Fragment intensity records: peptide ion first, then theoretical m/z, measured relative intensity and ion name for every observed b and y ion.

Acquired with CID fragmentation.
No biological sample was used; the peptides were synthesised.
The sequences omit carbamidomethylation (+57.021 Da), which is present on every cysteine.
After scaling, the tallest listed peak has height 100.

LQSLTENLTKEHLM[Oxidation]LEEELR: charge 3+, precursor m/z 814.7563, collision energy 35
242.1499 15 b2
288.2030 11 y2
329.1819 11 b3
338.1690 3 y5++
394.7111 3 y6++
417.2456 7 y3
442.2660 14 b4
468.2288 8 y7++
524.7708 17 y8++
543.3137 3 b5
546.2882 17 y4
593.3002 15 y9++
629.3379 9 b11++
657.8215 13 y10++
672.3563 9 b6
675.3308 16 y5
697.8674 16 b12++
721.8690 20 y11++
754.4094 14 b13++
772.3929 38 y12++
786.3992 40 b7
788.4149 45 y6
828.9349 17 y13++
884.4691 9 b15++
885.9564 53 y14++
899.4833 8 b8
935.4503 26 y7
948.9904 11 b16++
950.4777 50 y15++
1000.5309 10 b9
1001.0015 100 y16++
1013.5117 10 b17++
1048.5343 27 y8
1078.0330 19 b18++
1128.6259 5 b10
1134.5751 17 b19++
1165.0889 4 y19++
1185.5933 10 y9
1257.6685 6 b11
1314.6359 6 y10
1394.7274 6 b12
1442.7308 3 y11
1507.8115 1 b13
1656.8625 1 y13

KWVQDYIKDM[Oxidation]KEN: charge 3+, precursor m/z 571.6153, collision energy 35
262.1034 1 y2
269.1205 1 y4++
315.1815 2 b2
326.6340 1 y5++
329.1714 2 b5++
390.6815 6 y6++
410.7030 2 b6++
414.2500 3 b3
447.2235 2 y7++
467.2451 1 b7++
528.7551 19 y8++
531.2925 4 b8++
537.2337 11 y4
542.3085 3 b4
586.2686 3 y9++
588.8060 8 b9++
650.2979 7 y10++
652.2607 8 y5
657.3355 15 b5
662.3237 9 b10++
699.8321 33 y11++
726.3712 15 b11++
780.3557 12 y6
790.8925 12 b12++
792.8718 100 y12++
820.3988 7 b6
893.4397 2 y7
933.4828 7 b7
1056.5031 1 y8
1061.5779 1 b8
1171.5299 1 y9
1176.6047 1 b9
1299.5885 1 y10
1323.6401 1 b10

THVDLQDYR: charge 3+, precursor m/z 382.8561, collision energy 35
120.0606 1 b2++
169.5948 1 y2++
175.1190 5 y1
227.1082 5 y3++
239.1139 1 b2
283.6503 11 b5++
291.1375 14 y4++
338.1823 26 y2
347.6796 61 y5++
405.1931 9 y6++
453.2092 100 y3
523.2567 1 y8++
566.2933 22 b5
581.2678 10 y4
694.3519 1 y5
809.3788 1 y6

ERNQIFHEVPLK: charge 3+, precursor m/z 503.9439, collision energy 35
147.1128 6 y1
179.1284 1 y3++
260.1969 2 y2
264.6299 3 b4++
286.1510 1 b2
293.1840 1 y5++
321.1719 3 b5++
357.2496 14 y3
361.7134 26 y6++
394.7061 2 b6++
400.1939 1 b3
435.2476 9 y7++
456.3181 12 y4
463.2356 19 b7++
491.7896 4 y8++
527.7569 64 b8++
528.2525 64 b4
555.8190 1 y9++
577.2911 100 b9++
585.3607 23 y5
612.8404 4 y10++
625.8174 38 b10++
641.3365 27 b5
682.3595 97 b11++
690.8909 7 y11++
722.4196 31 y6
788.4050 25 b6
869.4880 14 y7
925.4639 2 b7
982.5720 1 y8
1054.5065 2 b8
1153.5748 7 b9

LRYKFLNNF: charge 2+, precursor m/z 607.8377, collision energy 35
270.1924 22 b2
280.1292 19 y2
281.1790 2 b4++
354.7132 1 b5++
394.1721 12 y3
411.2552 14 b6++
433.2558 11 b3
468.2767 33 b7++
473.2451 14 y7++
507.2562 25 y4
525.2982 63 b8++
551.2957 14 y8++
561.3508 75 b4
654.3246 14 y5
708.4191 41 b5
782.4196 5 y6
821.5032 100 b6
935.5461 46 b7
945.4828 23 y7
1049.5891 4 b8
1101.5840 1 y8

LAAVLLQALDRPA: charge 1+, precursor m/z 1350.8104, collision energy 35
458.2358 1 y4
468.3181 8 b5
571.3198 2 y5
581.4021 6 b6
642.3569 5 y6
709.4607 6 b7
770.4155 2 y7
780.4978 15 b8
883.4996 4 y8
893.5818 6 b9
996.5837 3 y9
1008.6088 5 b10
1095.6521 3 y10
1164.7100 100 b11
1166.6892 8 y11
1237.7263 2 y12
1261.7627 9 b12